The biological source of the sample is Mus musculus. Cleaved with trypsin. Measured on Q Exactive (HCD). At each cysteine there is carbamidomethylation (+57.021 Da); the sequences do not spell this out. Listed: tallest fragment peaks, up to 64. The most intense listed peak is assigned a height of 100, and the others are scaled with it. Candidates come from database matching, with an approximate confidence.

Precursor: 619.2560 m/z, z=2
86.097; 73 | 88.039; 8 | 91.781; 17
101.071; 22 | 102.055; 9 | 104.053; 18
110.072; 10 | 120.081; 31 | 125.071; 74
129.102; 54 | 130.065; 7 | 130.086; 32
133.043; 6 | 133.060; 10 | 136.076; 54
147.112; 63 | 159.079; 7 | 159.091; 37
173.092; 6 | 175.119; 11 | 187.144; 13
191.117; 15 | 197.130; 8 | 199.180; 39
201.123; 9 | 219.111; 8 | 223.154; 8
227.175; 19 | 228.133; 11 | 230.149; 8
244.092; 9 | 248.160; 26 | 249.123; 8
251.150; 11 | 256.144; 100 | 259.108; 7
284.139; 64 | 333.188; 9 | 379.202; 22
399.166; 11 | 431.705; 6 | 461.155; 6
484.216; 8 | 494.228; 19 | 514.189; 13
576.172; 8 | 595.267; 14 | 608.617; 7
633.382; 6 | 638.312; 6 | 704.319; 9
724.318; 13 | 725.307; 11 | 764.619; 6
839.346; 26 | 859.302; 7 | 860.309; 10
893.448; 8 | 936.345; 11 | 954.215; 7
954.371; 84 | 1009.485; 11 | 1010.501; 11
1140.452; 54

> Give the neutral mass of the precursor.
Computed: 1236.497 Da. Method: (m/z − 1.00728) × 2.

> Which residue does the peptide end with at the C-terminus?
Residue: lysine (K).

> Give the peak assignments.
y1 +K (147.112) | y2 +T (248.160) | y3 +M (379.202) | y4 +D (494.228) | y6 +ET (724.318) | y7 +D (839.346) | y8 +D (954.371) | y9 +W (1140.452) | b2 +PW (284.139) | b3 +D (399.166) | b4 +D (514.189) | b7 +ETD (859.302) | y1-H2O (129.102) | y1-NH3 (130.086) | y2-H2O (230.149) | a2 (256.144) | D immonium (88.039) | E immonium (102.055) | M immonium (104.053) | W immonium (159.091)

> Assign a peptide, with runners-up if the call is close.
PWDDETDMTK (confidence 99%)

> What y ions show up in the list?
y1, y2, y3, y4, y6, y7, y8 and y9.

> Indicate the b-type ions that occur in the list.
b2, b3, b4 and b7.